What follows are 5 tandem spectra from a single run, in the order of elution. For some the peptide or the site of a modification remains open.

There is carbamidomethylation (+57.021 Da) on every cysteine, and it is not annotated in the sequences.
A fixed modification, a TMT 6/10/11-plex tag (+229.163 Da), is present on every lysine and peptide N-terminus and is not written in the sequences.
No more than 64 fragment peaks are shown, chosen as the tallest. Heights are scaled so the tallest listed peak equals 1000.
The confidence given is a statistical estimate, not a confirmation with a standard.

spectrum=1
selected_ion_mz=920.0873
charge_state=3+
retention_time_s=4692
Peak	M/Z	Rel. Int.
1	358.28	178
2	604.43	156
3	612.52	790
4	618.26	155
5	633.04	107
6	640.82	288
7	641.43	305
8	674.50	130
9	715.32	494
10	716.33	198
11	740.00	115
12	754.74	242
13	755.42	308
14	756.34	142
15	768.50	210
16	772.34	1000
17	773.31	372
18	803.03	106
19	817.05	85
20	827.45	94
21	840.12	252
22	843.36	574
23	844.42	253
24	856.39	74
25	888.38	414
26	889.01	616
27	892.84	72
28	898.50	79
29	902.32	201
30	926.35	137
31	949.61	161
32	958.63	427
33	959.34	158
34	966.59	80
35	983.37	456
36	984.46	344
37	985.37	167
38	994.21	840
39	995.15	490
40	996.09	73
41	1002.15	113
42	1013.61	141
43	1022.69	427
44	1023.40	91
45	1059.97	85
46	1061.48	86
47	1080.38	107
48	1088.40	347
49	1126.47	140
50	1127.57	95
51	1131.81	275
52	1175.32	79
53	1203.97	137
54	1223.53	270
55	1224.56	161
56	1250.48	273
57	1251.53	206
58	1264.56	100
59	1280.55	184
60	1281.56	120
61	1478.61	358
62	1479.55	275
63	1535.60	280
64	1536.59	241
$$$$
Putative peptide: not identified

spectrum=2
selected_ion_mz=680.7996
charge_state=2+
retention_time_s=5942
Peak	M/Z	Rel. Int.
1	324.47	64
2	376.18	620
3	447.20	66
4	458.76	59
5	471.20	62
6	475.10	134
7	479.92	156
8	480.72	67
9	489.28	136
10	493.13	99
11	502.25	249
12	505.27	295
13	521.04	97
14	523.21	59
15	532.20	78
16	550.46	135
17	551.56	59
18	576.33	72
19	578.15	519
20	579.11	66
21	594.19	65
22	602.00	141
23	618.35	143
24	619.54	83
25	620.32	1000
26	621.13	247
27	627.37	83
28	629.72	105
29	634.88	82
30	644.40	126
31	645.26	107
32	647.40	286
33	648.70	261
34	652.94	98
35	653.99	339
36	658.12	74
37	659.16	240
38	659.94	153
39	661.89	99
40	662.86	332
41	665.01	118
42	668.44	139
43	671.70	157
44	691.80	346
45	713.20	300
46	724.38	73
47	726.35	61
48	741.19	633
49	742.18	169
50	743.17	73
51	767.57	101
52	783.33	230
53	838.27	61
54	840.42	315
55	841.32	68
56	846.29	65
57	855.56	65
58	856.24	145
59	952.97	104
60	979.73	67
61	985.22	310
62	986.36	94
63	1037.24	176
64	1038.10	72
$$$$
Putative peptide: unknown

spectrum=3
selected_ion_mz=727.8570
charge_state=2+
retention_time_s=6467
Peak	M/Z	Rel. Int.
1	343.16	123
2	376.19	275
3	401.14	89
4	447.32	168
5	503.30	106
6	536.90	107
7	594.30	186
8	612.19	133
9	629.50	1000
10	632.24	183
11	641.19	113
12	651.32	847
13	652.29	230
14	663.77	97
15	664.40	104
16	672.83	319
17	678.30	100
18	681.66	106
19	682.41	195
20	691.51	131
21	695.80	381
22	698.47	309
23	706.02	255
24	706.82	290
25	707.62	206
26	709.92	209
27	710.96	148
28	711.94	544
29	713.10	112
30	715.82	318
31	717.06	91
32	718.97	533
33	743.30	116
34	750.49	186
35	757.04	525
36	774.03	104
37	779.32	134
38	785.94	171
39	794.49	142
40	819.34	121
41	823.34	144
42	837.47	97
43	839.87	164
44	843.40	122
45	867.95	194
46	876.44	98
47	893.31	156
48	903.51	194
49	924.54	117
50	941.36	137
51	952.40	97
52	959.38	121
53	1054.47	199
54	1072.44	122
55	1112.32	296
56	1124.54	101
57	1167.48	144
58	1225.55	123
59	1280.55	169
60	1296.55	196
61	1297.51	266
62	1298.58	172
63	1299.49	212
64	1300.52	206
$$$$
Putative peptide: LCEFNCNIR (confidence 0.90)
Mods: only the fixed ones
Precursor error: -1.0 ppm
Bond coverage: 7 of 8
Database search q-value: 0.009
Taxon: Mus musculus
Labelled peaks:
343.16: b1
503.30: b2
632.24: b3
718.97: precursor-18^2
779.32: b4
823.34: y6
876.44: b5-17
893.31: b5
952.40: y7
1112.32: y8
1167.48: b7
1280.55: b8

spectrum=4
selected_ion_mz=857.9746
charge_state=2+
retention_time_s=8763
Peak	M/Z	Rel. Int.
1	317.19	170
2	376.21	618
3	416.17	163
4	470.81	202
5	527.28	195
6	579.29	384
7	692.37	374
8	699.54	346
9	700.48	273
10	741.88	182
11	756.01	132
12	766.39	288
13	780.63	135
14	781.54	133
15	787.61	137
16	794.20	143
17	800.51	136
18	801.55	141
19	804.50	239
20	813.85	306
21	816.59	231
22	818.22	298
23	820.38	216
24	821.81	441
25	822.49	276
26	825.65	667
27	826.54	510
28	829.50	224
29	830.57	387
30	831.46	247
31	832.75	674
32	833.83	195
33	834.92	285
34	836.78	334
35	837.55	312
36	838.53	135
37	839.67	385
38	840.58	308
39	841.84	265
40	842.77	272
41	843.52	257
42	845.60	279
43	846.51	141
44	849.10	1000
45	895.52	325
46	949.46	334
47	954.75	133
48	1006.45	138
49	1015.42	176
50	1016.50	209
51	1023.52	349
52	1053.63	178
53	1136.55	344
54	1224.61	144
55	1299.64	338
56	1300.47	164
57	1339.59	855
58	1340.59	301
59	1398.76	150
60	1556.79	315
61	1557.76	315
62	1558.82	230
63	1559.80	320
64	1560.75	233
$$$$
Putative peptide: SVYLQEFQDK (confidence 0.98)
Mods: only the fixed ones
Precursor error: +0.2 ppm
Bond coverage: 8 of 9
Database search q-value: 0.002
Taxon: Mus musculus
Labelled peaks:
317.19: b1
376.21: y1
416.17: b2
579.29: b3
692.37: b4
766.39: y4
820.38: b5
849.10: precursor-18^2
895.52: y5
949.46: b6
1006.45: y6-17
1023.52: y6
1136.55: y7
1224.61: b8
1299.64: y8
1300.47: y8 isotope
1339.59: b9
1340.59: b9 isotope
1398.76: y9

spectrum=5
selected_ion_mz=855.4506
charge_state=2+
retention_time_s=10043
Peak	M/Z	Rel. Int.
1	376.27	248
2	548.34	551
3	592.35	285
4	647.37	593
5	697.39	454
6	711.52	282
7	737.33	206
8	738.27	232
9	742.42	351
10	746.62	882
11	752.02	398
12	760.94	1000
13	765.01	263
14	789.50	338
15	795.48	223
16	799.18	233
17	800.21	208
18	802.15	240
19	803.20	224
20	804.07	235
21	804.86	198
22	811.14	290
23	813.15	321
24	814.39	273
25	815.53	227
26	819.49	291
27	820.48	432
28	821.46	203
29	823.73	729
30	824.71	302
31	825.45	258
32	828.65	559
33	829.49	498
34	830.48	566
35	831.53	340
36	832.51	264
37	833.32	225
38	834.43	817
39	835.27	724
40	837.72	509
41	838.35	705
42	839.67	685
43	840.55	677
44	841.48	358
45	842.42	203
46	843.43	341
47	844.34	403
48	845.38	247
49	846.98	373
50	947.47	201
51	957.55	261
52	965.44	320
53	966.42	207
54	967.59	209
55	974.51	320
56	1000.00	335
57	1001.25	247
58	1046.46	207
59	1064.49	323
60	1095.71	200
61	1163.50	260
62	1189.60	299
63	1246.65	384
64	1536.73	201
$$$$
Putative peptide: unidentified

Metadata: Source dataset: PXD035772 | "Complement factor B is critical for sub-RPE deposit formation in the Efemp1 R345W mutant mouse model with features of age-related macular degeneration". This one is from Mus musculus. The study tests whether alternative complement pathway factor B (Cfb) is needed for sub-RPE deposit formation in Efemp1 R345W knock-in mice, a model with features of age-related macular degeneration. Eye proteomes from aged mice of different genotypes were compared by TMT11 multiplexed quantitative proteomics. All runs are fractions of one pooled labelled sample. Proteins were digested with trypsin. MS/MS on Orbitrap Fusion Lumos, fragmentation by CID. MS2 resolution: low (0.5 m/z tolerance).